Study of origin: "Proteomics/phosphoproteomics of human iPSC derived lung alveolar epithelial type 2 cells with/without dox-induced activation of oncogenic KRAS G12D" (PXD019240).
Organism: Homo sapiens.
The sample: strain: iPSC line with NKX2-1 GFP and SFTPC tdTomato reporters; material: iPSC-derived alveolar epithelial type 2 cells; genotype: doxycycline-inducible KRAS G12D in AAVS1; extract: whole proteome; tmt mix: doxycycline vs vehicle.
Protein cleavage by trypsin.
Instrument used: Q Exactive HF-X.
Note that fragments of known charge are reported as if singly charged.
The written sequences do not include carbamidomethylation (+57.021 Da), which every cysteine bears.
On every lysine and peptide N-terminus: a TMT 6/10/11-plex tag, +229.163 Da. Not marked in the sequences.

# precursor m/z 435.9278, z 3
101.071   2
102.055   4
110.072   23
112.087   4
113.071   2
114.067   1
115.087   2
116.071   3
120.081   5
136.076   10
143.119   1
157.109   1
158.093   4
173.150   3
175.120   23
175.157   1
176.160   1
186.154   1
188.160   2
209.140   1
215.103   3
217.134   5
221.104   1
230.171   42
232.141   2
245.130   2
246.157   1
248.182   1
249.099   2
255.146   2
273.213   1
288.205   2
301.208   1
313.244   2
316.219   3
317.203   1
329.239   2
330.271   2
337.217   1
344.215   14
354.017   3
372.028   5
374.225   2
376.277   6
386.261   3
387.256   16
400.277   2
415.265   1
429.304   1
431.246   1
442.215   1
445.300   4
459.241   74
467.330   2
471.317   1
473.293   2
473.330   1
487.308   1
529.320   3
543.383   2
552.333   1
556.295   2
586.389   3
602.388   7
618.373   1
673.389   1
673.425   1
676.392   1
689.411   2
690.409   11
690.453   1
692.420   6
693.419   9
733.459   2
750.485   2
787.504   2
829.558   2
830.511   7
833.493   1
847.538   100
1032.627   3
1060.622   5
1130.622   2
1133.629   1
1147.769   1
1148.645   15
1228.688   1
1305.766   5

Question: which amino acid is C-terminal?
Arginine, written R.

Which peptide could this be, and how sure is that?
NDPFKAR - 95%

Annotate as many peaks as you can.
[(112.087, "imm(R-NH3)"), (120.081, "imm(F)"), (157.109, "y1-H2O+"), (158.093, "y1-NH3+"), (175.120, "y1+"), (217.134, "internal PF-CO"), (230.171, "cleaved tag"), (245.130, "internal PF"), (246.157, "y2+"), (316.219, "a1+"), (344.215, "b1+"), (429.304, "internal KA"), (431.246, "a2+"), (442.215, "b2-NH3+"), (459.241, "b2+"), (556.295, "b3+"), (586.389, "y3-NH3+"), (602.388, "internal PFK"), (673.425, "internal PFKA"), (733.459, "y4-NH3+"), (750.485, "y4+"), (830.511, "y5-NH3+"), (847.538, "y5+"), (1032.627, "a5+"), (1060.622, "b5+"), (1305.766, "precursor+")]

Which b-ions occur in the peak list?
b1, b2, b3 and b5.